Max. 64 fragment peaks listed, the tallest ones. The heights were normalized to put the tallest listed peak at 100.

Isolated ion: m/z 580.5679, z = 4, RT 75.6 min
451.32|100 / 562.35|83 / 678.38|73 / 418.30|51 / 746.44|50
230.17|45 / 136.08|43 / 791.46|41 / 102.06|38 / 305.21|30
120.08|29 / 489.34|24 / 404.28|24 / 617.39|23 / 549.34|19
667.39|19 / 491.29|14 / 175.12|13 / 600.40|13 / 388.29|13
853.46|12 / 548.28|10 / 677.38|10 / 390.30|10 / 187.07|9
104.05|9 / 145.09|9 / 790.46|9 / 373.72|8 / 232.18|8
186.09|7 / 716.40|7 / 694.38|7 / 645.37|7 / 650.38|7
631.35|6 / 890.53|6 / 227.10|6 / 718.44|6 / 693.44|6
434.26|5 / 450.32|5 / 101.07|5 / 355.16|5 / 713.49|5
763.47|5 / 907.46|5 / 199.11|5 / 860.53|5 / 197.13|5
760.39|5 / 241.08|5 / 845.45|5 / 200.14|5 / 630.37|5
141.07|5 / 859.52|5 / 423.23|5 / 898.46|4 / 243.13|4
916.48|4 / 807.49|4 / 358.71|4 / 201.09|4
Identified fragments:
mz,ion
175.12,y1 +R
631.35,y6
760.39,y7 +E
907.46,y8 +F
404.28,b1 +[+304.2071]-V
600.40,b3 +PV
713.49,b4 +L
102.06,E immonium
120.08,F immonium
305.21,cleaved tag
Best match: [+304.2071]-VPVLETPEGSVFESNAIAR, 90%
Mods: a TMTpro tag on the N-terminus
Chemical formula: C97[13C]7H168N24[15N]2O33
Calculated mass: 2318.2443 Da
Precursor error: -0.8 ppm
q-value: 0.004
Protein: Probable elongation factor 1-gamma 1 (At1g09640, O04487)
Protein's organism: Arabidopsis thaliana
Precursor neutral mass: 2318.242 Da
Order not shown by the fragments: P2-V3, E5-V11, S14-A18
Another precursor seems to contribute: [+304.2071]-IAQEIANLEK[+304.2071] (3+), giving y1 451.32, b2 489.34, b3 617.39, y3 693.44, b4 746.44, y4 807.49, b5 859.52

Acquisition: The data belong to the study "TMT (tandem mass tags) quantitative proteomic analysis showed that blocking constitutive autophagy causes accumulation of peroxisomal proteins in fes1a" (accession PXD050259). Taxonomy: Arabidopsis thaliana. Sample details: material: seedlings; medium: MS solid medium. Protein cleavage by trypsin. Fragmentation: HCD; instrument: Q Exactive HF.